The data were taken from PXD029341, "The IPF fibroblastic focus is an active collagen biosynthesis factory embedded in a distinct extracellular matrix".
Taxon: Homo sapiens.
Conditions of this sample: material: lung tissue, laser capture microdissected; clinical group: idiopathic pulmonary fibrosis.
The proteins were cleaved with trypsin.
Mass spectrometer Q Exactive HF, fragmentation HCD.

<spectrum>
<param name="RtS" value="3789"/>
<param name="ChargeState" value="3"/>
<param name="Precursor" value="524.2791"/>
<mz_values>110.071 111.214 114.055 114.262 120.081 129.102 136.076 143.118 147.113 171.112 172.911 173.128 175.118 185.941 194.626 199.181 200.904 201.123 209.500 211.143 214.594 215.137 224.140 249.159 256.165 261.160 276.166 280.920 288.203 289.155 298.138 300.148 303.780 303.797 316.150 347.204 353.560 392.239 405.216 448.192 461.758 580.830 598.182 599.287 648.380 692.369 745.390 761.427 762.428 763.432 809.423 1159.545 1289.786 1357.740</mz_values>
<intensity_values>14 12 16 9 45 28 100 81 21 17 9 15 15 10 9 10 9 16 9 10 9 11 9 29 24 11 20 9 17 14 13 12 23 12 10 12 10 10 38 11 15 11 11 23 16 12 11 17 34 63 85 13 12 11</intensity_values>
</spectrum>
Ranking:
#1 GLYLSDIPLHDATR | 0.99
Modified residues: none
Precursor mass error: +0.2 ppm
Intensity explained: 42%
From protein: Guanylate cyclase soluble subunit beta-1 (GUCY1B1, Q02153)
Location: 337-350
Measured neutral mass: 1569.815 Da
Peak identities: immonium H at 110.071 | immonium Y at 136.076 | a2 at 143.118 | b2 at 171.112 | y1 at 175.118 | y2 at 276.166 | internal LSD-H2O at 298.138 | y5^2 at 300.148 | internal LSD at 316.150 | y3 at 347.204 | y7^2 at 405.216 | y8^2 at 461.758 | y5 at 599.287 | y7 at 809.423